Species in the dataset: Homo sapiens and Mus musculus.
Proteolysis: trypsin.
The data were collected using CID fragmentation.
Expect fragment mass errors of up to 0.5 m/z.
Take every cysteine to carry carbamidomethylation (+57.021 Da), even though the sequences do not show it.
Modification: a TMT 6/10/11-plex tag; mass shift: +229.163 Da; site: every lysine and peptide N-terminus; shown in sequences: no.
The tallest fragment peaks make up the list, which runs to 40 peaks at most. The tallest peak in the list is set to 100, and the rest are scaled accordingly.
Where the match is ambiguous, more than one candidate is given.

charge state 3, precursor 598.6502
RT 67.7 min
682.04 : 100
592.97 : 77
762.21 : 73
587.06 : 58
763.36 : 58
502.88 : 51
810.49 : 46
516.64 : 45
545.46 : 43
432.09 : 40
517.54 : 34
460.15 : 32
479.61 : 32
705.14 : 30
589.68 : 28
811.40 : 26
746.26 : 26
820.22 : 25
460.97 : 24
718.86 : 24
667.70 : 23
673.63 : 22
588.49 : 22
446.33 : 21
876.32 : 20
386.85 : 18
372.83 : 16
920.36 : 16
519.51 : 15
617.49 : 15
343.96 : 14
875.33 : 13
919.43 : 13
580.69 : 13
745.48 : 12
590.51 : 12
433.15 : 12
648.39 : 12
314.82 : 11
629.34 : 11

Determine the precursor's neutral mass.
1792.929 Da = 3 × (m/z − 1.00728).

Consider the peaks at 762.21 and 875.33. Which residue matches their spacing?
They sit 113.12 apart, and that matches leucine or isoleucine (L/I) (residue mass 113.08).

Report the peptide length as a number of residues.
A total of 15 residues.

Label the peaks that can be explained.
y4 (432.09), y8 (762.21), y9 (875.33), b3++ (314.82), b5++ (386.85), b6 (919.43), b6++ (460.15), b7++ (516.64), b8++ (545.46), b10++ (617.49), b11++ (682.04), b13++ (746.26), b14++ (810.49), y3-NH3 or y7-H2O++ (343.96), y13++ or y6 (648.39), y7 or y14++ (705.14), precursor-H2O+++ (592.97), y4 13C (433.15)

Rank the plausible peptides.
RLEGSFLGGSEAGER
Estimated confidence: 99%

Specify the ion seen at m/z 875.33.
Assignment for m/z 875.33: y9, i.e. the last 9 residues (LGGSEAGER), charge 1+.

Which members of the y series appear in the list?
y4, y8 and y9.

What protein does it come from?
Neurosecretory protein VGF (Vgf, Q0VGU4, Mus musculus), residues 284 to 298.

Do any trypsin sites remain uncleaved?
The enzyme failed to cut after R1, giving a count of 1.